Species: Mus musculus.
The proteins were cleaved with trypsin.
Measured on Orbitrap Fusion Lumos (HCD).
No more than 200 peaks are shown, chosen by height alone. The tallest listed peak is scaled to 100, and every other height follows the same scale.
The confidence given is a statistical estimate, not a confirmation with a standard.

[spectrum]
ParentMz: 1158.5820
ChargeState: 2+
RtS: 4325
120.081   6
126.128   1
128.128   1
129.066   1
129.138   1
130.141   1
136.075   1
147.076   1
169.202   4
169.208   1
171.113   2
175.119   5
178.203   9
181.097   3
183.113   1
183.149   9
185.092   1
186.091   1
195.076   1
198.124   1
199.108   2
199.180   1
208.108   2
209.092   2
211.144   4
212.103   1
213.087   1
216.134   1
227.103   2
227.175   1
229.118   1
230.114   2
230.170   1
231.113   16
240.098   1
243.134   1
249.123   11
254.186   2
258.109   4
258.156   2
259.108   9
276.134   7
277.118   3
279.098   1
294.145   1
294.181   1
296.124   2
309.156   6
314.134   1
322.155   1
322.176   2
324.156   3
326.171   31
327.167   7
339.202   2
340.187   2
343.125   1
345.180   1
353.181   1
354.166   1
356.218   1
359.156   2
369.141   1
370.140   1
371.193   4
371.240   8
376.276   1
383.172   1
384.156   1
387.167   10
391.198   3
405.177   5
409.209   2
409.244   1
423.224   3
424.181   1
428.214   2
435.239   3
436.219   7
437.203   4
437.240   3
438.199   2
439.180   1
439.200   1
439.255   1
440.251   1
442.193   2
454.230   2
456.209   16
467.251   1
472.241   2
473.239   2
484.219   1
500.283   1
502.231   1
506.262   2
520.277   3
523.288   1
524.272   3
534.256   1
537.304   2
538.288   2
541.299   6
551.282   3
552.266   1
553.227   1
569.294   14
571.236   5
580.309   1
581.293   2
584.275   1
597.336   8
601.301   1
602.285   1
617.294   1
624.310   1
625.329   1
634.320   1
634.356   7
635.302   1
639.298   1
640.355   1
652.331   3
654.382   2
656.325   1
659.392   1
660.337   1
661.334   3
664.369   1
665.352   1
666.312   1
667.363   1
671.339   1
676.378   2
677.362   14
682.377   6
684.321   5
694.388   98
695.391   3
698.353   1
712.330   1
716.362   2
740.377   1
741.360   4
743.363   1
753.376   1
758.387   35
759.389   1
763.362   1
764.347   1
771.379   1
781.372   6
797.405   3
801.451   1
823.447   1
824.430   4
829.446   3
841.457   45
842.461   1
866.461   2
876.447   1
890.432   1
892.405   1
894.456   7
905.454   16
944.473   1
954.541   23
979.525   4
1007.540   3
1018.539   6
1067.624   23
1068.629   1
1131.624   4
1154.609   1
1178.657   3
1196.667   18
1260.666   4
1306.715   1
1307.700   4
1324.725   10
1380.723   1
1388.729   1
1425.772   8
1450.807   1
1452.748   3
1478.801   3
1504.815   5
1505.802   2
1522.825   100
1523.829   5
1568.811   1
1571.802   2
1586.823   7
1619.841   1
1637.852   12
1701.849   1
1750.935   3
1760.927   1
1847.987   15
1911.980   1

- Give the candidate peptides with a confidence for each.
  EFQPLDPTQELIFPPELM(ox)R, probability 99%

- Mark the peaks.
  * 1522.825 = y_13-64
* 694.388 = y_6-64
* 841.457 = y_7-64
* 758.387 = y_6
* 1067.624 = y_9-64
* 954.541 = y_8-64
* 1196.667 = y_10-64
* 905.454 = y_7
* 1847.987 = y_16-64
* 1637.852 = y_14-64
* 249.123 = a_2
* 387.167 = b_3-18
* 1324.725 = y_11-64
* 259.108 = b_2-18
* 597.336 = y_5-64
* 1425.772 = y_12-64
* 371.240 = y_3-64
* 1586.823 = y_13
* 1018.539 = y_8
* 120.081 = F immonium
* 1523.829 = y_13-64 M+1
* 175.119 = y_1
* 405.177 = b_3
* 1131.624 = y_9
* 741.360 = y_6-17
* 1260.666 = y_10
* 435.239 = y_3
* 277.118 = b_2
* 1750.935 = y_15-64
* 661.334 = y_5
* 695.391 = y_6-64 M+1
* 258.156 = y_2-64
* 1701.849 = y_14
* 1568.811 = y_13-18
* 502.231 = b_4
* 500.283 = y_4-64
* 842.461 = y_7-64 M+1
* 484.219 = b_4-18
* 759.389 = y_6 M+1
* 1911.980 = y_16
* 740.377 = y_6-18
* 1068.629 = y_9-64 M+1
* 1388.729 = y_11
* 130.141 = reporter
* 322.155 = y_2
* 128.128 = reporter
* 126.128 = reporter
* 129.138 = reporter
* 712.330 = b_6-18